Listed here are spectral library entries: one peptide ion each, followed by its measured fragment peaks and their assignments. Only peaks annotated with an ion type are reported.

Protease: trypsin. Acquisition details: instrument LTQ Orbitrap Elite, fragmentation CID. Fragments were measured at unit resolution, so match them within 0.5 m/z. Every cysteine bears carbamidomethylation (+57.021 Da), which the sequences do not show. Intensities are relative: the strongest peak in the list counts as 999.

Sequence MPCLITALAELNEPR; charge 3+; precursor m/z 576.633
272.1 ; intensité 280 [y(2)]
450.8 ; intensité 458 [b(8)^2+]
486.3 ; intensité 971 [b(9)^2+]
497.3 ; intensité 231 [y(4)-H2O]
515.3 ; intensité 999 [y(4)]
607.4 ; intensité 250 [b(11)^2+]
615.3 ; intensité 243 [b(5)]
628.3 ; intensité 470 [y(5)]
728.7 ; intensité 531 [b(13)^2+]
757.5 ; intensité 519 [y(6)]
787.4 ; intensité 458 [b(7)]
828.5 ; intensité 259 [y(7)]
900.5 ; intensité 435 [b(8)]
1100.6 ; intensité 397 [b(10)]
How sure: 0.99

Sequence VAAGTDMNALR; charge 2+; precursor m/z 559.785
242.2 ; intensité 73 [b(3)]
401.8 ; intensité 120 [y(7)-H2O^2+]
430.4 ; intensité 72 [y(8)-H2O^2+]
465.8 ; intensité 999 [y(9)-H2O^2+]
473.3 ; intensité 109 [y(4)]
474.6 ; intensité 375 [y(9)^2+]
487.3 ; intensité 98 [a(6)]
501.4 ; intensité 173 [y(10)-H2O^2+]
515.3 ; intensité 93 [b(6)]
604.3 ; intensité 118 [y(5)]
719.4 ; intensité 196 [y(6)]
720.3 ; intensité 86 [y(6) isotope]
820.5 ; intensité 123 [y(7)]
877.4 ; intensité 242 [y(8)]
878.5 ; intensité 100 [y(8) isotope]
930.4 ; intensité 110 [y(9)-H2O]
948.5 ; intensité 255 [y(9)]
949.4 ; intensité 127 [y(9) isotope]
How sure: 0.99